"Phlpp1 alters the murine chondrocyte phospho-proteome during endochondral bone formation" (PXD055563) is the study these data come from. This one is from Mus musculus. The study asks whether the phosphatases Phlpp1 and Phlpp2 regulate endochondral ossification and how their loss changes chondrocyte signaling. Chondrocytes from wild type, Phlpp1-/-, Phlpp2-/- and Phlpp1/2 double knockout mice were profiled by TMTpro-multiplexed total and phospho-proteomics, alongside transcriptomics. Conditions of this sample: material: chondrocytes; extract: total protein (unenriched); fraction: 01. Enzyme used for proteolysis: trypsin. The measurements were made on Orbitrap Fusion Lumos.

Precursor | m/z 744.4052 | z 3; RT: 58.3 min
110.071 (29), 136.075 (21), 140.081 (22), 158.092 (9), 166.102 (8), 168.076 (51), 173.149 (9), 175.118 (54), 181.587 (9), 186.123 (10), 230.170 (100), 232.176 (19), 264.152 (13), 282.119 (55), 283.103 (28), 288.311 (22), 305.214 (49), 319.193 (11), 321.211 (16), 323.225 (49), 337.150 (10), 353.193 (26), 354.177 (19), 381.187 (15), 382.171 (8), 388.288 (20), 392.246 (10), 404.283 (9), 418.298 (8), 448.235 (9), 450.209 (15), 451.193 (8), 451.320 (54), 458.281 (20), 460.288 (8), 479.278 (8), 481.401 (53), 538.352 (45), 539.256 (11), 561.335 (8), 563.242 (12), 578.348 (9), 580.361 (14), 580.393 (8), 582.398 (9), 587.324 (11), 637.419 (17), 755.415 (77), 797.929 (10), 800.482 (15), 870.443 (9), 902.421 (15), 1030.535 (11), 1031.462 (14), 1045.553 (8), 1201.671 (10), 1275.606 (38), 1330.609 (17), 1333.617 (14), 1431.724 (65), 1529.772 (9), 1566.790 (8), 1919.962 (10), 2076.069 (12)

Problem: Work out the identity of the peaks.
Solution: y1 = 451.32; y2 = 538.35; y3 = 637.42; y4 = 800.48; y6 = 1030.54; b5 = 1201.67; b7 = 1431.72; imm. Y = 136.08; intact tag = 305.21

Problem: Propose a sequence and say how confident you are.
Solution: [TMTpro]-K[TMTpro]GYEDDDYVSK[TMTpro] [99%]

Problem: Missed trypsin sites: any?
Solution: The sequence shows 1: after K1.

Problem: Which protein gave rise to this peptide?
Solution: Cyclin-H (Ccnh, Q61458), residues 295 to 305.

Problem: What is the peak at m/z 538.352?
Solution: At m/z 538.352 the ion is y2, which denotes the last 2 residues (SK), charge 1+.